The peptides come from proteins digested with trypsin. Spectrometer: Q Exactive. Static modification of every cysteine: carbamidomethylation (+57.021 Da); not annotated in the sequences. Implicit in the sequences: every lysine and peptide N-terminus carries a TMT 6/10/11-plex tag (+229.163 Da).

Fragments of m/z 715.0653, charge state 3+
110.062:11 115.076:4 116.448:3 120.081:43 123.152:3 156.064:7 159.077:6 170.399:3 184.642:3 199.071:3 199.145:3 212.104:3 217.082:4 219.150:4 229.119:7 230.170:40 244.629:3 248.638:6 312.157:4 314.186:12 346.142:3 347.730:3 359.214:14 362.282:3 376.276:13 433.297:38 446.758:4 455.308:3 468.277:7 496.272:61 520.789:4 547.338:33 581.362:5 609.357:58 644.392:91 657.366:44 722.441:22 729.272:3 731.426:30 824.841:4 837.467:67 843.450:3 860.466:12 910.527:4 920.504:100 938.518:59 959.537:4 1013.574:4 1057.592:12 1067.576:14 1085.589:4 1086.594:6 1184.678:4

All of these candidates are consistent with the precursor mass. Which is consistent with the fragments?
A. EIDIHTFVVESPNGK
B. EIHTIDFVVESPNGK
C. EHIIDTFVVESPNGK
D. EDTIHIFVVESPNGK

C - EHIIDTFVVESPNGK. Tally of matched b and y ions: 11 for A, 11 for B, 15 for C and 10 for D.

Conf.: near certain
Peak annotations: 920.504 is b6-H2O, 644.392 is y4, 837.467 is b5, 496.272 is b2, 938.518 is b6, 609.357 is b3, 120.081 is imm F, 230.170 is tag ion, 433.297 is y2, 547.338 is y3, 731.426 is y5, 722.441 is b4, 359.214 is b1, 1067.576 is b7-H2O, 376.276 is y1, 1057.592 is a7, 860.466 is y6, 314.186 is y4-NH3^2, 468.277 is a2, 229.119 is int(ID), 248.638 is b2^2, 581.362 is a3, 217.082 is int(DT), 959.537 is y7, 1085.589 is b7, 199.071 is int(DT-H2O), 843.450 is y6-NH3, 212.104 is int(PN), 199.145 is int(VV)